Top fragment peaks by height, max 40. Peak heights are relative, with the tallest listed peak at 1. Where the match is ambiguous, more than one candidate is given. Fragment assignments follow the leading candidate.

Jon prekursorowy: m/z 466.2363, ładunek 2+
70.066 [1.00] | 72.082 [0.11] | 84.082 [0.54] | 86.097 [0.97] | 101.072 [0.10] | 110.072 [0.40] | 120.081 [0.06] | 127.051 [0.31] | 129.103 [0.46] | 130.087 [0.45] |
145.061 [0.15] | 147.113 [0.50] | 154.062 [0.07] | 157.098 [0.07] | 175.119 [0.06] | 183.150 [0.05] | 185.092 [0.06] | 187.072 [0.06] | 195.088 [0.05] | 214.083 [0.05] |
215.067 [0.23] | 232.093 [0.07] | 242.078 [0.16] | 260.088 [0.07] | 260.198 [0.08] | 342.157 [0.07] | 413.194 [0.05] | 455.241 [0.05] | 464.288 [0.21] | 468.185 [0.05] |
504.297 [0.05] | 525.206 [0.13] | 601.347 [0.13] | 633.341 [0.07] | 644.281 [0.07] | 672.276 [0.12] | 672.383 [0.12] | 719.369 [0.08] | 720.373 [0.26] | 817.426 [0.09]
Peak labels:
84.082 → immonium K-NH3
86.097 → immonium L/I
110.072 → immonium H
120.081 → immonium F
129.103 → y1-H2O+
130.087 → y1-NH3+
145.061 → a1+
147.113 → y1+
195.088 → internal HG
232.093 → a2+
242.078 → b2-H2O+
260.088 → b2+
260.198 → y2+
342.157 → internal HGF
413.194 → internal AHGF
455.241 → internal HGFL
464.288 → y4+
468.185 → b4+
525.206 → b5+
601.347 → y5+
644.281 → a6+
672.276 → b6+
672.383 → y6+
Putative peptide: [Carbamidomethyl]-DSAHGFLK
Match confidence: toss-up, 60%
Close rivals: D[Carbamidomethyl]SAHGFLK - long shot, 10%

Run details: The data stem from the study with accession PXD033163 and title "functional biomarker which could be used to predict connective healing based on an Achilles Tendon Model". The sample was taken from Homo sapiens. Sample conditions: material: Achilles tendon biopsy; clinical group: acute Achilles tendon rupture; method: C18 nanoLC, Q Exactive HF, data-dependent HCD. Digestion was done with trypsin. Peptides were fragmented with HCD.